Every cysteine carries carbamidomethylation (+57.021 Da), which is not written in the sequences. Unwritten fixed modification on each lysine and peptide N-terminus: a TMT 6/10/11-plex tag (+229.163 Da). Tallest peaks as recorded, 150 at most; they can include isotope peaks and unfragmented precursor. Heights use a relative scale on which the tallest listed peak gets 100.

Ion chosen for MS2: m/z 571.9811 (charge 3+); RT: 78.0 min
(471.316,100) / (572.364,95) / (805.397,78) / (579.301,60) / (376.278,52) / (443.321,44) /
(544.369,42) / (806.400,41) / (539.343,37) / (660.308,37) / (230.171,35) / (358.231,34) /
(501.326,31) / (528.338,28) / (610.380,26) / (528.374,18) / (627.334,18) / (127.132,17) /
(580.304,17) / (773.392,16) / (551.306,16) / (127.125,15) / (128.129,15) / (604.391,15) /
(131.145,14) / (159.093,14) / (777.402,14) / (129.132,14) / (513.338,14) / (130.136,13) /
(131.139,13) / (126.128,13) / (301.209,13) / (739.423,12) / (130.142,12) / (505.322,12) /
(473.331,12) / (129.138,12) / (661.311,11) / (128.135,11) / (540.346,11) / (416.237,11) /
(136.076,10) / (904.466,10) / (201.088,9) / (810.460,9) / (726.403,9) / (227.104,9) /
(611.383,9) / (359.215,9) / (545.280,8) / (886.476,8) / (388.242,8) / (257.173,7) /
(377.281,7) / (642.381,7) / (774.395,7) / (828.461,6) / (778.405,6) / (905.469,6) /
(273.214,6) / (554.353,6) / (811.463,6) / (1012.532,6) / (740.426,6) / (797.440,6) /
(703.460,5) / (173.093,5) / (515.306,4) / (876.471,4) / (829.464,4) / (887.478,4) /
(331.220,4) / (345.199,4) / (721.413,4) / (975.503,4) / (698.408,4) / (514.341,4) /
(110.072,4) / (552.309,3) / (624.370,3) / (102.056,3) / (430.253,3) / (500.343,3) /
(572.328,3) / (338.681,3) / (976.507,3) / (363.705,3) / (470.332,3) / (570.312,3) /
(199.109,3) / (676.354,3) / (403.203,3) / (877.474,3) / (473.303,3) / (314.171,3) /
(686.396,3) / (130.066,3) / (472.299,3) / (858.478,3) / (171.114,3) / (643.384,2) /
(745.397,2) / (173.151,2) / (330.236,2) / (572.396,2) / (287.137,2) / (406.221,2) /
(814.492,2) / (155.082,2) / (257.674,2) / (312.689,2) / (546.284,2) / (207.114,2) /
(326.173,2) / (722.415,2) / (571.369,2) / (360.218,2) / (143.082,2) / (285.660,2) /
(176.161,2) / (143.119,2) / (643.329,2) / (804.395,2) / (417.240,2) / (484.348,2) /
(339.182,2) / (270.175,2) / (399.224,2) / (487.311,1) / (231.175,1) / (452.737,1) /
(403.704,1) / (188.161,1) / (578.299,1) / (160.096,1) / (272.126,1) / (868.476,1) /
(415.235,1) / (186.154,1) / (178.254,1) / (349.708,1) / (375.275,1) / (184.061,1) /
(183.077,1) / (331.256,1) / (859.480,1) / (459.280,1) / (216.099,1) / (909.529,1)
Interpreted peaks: immonium E = 102.056; immonium H = 110.072; reporter ion = 126.128; reporter ion = 127.125; reporter ion = 127.132; reporter ion = 128.129; reporter ion = 128.135; reporter ion = 129.132; reporter ion = 129.138; reporter ion = 130.136; reporter ion = 130.142; reporter ion = 131.139; reporter ion = 131.145; immonium W = 159.093; immonium W+i = 160.096; whole tag = 230.171; whole tag+i = 231.175; y2^2 = 257.173; y2^2+i = 257.674; y3-H2O^2 = 312.689; a1 = 331.220; b1 = 359.215; b1+i = 360.218; y1 = 376.278; y1+i = 377.281; y4-NH3^2 = 406.221; b2 = 430.253; y2 = 513.338; y2+i = 514.341; b3 = 545.280; b3+i = 546.284; y3-H2O = 624.370; y3 = 642.381; y3+i = 643.384; b4 = 660.308; b4+i = 661.311; a5 = 745.397; b5 = 773.392; b5+i = 774.395; y4 = 828.461; y4+i = 829.464; a6 = 858.478; a6+i = 859.480; b6 = 886.476; b6+i = 887.478
Assignment: EAN[Deamidated]DIIWEHK
ID confidence: 0.99
Mods: deamidation on N3
Elemental formula: C72[13C]8H122N16[15N]2O23
Calculated monoisotopic mass: 1712.9139 Da
Intensity explained: 29%
Cleavages seen: 9 of 9
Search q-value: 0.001
Protein: IMP dehydrogenase (Dhaf_3214, B8G1I1)
Residues: 184-193
Apparently also in the isolation window: EGYPEVAEAYK (3+), giving b2 = 416.237; y2 = 539.343; b3 = 579.301; y3 = 610.380; b4 = 676.354; y4 = 739.423; b5 = 805.397; y5 = 810.460; b6 = 904.466; y6 = 909.529; b7 = 975.503

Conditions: The sample was prepared from Desulfitobacterium hafniense DCB-2. Desulfitobacterium hafniense strain DCB-2 was grown in six conditions (pyruvate fermentation and five respiratory combinations of electron donors: pyruvate, lactate, H2; and acceptors: fumarate, the organohalide 3-chloro-4-hydroxyphenylacetate) to identify proteins linked to each energy metabolism. Triplicate cultures (18 samples) were split over two TMT10plex sets with a pooled bridge channel, each set fractionated into 12 OFF-Gel fractions. The protein sample was treated with trypsin for digestion. Which instrument and fragmentation? Orbitrap Fusion Lumos and HCD.